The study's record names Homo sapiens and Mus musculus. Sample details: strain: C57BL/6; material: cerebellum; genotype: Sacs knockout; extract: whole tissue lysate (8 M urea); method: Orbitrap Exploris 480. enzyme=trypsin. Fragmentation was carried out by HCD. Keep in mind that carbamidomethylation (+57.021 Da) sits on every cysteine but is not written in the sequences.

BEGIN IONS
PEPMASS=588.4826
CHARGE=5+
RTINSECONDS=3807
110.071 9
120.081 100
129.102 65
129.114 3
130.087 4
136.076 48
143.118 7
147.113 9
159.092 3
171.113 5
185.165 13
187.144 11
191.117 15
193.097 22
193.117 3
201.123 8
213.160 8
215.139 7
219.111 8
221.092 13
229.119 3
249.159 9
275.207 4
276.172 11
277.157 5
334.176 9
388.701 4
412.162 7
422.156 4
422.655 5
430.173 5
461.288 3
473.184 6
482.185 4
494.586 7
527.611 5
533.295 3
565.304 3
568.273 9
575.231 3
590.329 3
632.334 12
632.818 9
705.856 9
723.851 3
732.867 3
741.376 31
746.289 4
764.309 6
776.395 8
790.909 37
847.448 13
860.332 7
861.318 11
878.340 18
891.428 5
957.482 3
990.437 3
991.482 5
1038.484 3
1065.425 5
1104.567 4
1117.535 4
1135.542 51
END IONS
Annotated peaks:
| m/z | ion |
|---|---|
| 147.113 | y1 +K |
| 275.207 | y2 +K |
| 461.288 | y3 +W |
| 590.329 | y4 +E |
| 776.395 | y6 +GE |
| 388.701 | y6^2 |
| 891.428 | y7 +D |
| 1038.484 | y8 +F |
| 1135.542 | y9 +P |
| 568.273 | y9^2 |
| 705.856 | y11^2 +FK |
| 741.376 | y12^2 +A |
| 494.586 | y12^3 |
| 790.909 | y13^2 +V |
| 527.611 | y13^3 |
| 847.448 | y14^2 +I |
| 565.304 | y14^3 |
| 957.482 | y16^2 +GY |
| 430.173 | b3 +EYH |
| 764.309 | b6 +YGN |
| 878.340 | b7 +N |
| 129.102 | y1-18 |
| 130.087 | y1-17 |
| 1117.535 | y9-18 |
| 732.867 | y12-17^2 |
| 412.162 | b3-18 |
| 575.231 | b4-18 |
| 746.289 | b6-18 |
| 860.332 | b7-18 |
| 861.318 | b7-17 |
| 143.118 | int. VA-28 |
| 171.113 | int. VA |
| 185.165 | int. IV-28 |
| 191.117 | int. AF-28 |
| 193.097 | int. YG-28 |
| 213.160 | int. IV |
| 219.111 | int. AF |
| 221.092 | int. YG |
| 249.159 | int. YI-28 |
| 276.172 | int. FK |
| 277.157 | int. YI |
| 334.176 | int. GYI |
| 110.071 | H immonium |
| 120.081 | F immonium |
| 136.076 | Y immonium |
| 159.092 | W immonium |
Possible sequences: {"EYHYGNNFGYIVAFKPFDGEEWKK": "firm, 99%"}
PTMs: none; Formula: C141H188N32O38; Calculated mass: 2937.3762 Da; Mass error: +0.1 ppm; Bond coverage: 16 of 23; Observed mass: 2937.377 Da